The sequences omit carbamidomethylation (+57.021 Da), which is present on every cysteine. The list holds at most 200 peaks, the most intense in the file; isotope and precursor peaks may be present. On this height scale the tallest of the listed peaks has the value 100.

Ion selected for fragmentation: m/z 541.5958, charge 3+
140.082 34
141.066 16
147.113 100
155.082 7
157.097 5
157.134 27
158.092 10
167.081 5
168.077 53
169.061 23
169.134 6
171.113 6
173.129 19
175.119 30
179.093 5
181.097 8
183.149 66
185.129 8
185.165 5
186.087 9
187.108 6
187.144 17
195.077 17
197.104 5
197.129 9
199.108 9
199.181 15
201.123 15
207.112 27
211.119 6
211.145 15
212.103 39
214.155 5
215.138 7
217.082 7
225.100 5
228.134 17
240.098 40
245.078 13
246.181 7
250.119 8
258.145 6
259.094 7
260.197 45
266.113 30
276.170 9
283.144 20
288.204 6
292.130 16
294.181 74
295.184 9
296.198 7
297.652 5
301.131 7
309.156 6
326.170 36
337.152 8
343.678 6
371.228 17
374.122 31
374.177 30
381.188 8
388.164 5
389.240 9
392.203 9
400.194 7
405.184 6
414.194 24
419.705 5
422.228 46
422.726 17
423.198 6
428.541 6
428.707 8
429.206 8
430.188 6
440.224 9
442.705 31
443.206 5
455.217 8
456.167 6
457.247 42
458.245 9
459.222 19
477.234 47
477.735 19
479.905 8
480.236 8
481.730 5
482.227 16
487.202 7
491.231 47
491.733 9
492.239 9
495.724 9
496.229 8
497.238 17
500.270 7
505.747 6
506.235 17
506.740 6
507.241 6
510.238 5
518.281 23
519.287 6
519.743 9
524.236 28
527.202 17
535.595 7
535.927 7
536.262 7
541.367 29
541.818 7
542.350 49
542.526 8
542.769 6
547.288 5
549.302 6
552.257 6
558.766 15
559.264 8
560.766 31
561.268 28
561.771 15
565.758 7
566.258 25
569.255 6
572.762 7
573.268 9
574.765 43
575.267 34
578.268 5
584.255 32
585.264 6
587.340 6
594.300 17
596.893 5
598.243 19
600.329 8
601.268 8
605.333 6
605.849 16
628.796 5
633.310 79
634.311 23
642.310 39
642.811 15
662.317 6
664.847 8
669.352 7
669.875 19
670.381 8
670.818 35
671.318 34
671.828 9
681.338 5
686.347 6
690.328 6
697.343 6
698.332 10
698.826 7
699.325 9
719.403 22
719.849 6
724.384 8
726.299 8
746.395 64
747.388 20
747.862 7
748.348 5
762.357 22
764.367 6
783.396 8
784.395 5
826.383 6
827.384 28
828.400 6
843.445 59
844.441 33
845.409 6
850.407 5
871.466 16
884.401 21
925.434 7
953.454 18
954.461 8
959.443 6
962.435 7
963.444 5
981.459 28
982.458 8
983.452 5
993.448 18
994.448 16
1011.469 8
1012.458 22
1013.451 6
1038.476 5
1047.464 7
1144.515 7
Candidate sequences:
* QGPGPARDYSHYFK [99%]
Chemical formula: C74H103N21O21; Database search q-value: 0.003; Protein: Keratin, type I cytoskeletal 19 (A0A3Q2L5E0); Residues: 119-132; Neutral mass: 1621.766 Da; Stretches of unproven order: P5-R7, D8-Y9
Annotation:
147.113 y1
158.092 a2
168.077 b2-H2O
169.061 b2-NH3
186.087 b2
212.103 internal GPG
266.113 b3-NH3
276.170 y2-H2O
283.144 b3
294.181 y2
295.184 y2 isotope
297.652 y4 2+
309.156 internal GPGP
381.188 b8-H2O 2+
388.164 internal YSH
414.194 y6-NH3 2+
440.224 y3-NH3
457.247 y3
479.905 y12 3+
480.236 y12 3+ isotope
491.231 b6-NH3
492.239 b6-NH3 isotope
506.235 b10-H2O 2+
506.740 b10-H2O 2+ isotope
507.241 b10-H2O 2+ 2nd isotope
535.595 precursor-H2O 3+
535.927 precursor-H2O 3+ isotope
536.262 precursor-H2O 3+ 2nd isotope
574.765 b11-H2O 2+
575.267 b11-H2O 2+ isotope
594.300 y4
633.310 y10-H2O 2+
642.310 y10 2+
642.811 y10 2+ isotope
662.317 y11-NH3 2+
670.818 y11 2+
671.318 y11 2+ isotope
681.338 y5
747.862 y13 2+
762.357 b8-NH3
826.383 y6-H2O
827.384 y6-NH3
925.434 b9-NH3
959.443 y7
1011.469 b10-H2O
1012.458 b10-NH3

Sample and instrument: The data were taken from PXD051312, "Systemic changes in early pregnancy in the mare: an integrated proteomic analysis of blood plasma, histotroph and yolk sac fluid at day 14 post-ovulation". The material is from Equus caballus. The digest was prepared with trypsin. Fragmentation method: HCD.